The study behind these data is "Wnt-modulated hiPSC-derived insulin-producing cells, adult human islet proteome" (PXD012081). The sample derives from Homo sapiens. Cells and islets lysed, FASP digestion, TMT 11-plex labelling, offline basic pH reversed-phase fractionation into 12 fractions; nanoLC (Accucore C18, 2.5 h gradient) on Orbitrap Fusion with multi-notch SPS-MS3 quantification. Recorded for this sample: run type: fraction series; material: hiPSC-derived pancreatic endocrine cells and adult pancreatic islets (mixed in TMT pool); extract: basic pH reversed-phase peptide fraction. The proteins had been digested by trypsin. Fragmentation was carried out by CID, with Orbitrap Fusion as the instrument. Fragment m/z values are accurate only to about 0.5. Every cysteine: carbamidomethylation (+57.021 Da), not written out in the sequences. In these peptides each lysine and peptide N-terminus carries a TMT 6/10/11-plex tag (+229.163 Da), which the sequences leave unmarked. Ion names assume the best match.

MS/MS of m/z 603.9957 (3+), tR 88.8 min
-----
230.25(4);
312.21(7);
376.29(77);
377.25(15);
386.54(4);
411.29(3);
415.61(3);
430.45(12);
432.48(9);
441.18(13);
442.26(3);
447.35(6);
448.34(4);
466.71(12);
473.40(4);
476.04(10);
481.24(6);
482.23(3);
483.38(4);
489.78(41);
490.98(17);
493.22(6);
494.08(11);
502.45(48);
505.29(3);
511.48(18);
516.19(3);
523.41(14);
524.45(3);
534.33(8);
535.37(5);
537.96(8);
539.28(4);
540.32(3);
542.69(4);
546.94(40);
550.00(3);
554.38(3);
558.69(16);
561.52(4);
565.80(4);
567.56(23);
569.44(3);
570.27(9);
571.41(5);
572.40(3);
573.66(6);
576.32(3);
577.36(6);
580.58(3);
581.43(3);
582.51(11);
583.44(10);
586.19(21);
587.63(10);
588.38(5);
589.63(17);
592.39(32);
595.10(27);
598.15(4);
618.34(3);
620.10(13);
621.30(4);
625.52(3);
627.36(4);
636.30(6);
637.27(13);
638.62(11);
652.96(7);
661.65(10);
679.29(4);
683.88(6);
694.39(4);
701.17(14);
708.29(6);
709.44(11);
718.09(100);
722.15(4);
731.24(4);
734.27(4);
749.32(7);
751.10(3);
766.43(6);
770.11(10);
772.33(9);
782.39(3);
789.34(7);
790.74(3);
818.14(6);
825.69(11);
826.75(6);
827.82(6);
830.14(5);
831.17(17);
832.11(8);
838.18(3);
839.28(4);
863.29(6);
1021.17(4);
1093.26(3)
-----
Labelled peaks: 376.29 = y1 +K, 789.34 = y5, 620.10 = b4, 734.27 = b5 +N, 863.29 = b6 +E, 432.48 = b6^2, 476.04 = b7^2 +S, 511.48 = b8^2 +A, 546.94 = b9^2 +A, 661.65 = b11^2 +DN, 586.19 = y3-NH3, 772.33 = y5-NH3, 466.71 = b7-H2O^2, 502.45 = b8-H2O^2, 718.09 = b12^2 or y4, 377.25 = y1 isotope, 621.30 = b4 isotope
Candidate sequences:
1. GVSFNESAADNLK 99%
Theoretical neutral mass: 1808.9674 Da; Error: -1.2 ppm; Backbone bonds with an ion: 8 of 12; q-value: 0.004; Protein's organism: Homo sapiens